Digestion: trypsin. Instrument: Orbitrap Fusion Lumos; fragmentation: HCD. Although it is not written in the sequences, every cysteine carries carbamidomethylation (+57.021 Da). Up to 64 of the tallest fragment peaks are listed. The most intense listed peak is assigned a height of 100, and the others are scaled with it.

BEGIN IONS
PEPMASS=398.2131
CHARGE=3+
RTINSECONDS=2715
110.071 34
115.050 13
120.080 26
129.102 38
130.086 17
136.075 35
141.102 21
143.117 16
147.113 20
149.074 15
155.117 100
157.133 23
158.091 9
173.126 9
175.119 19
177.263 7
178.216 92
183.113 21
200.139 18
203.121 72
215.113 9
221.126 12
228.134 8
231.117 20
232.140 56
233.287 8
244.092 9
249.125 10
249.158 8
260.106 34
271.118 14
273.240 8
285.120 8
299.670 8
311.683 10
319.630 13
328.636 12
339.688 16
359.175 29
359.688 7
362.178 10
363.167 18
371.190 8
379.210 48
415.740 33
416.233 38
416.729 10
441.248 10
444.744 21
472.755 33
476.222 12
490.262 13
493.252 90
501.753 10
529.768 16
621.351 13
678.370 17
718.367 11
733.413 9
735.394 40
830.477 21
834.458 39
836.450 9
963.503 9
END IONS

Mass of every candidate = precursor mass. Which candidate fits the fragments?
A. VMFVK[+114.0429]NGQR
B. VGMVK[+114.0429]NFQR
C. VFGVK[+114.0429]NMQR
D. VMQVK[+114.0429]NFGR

Answer: D
A count of matched b and y ions gives 2 for A, 1 for B, 1 for C and 8 for D.

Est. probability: 99%
Peak identities: 120.080 Imm-F, 158.091 y1-NH3, 175.119 y1, 203.121 a2, 215.113 y2-NH3, 231.117 b2, 232.140 y2, 359.175 b3, 359.688 y5-NH3 2+, 362.178 y3-NH3, 379.210 y3, 476.222 y4-NH3, 493.252 y4, 718.367 y5-NH3, 735.394 y5, 834.458 y6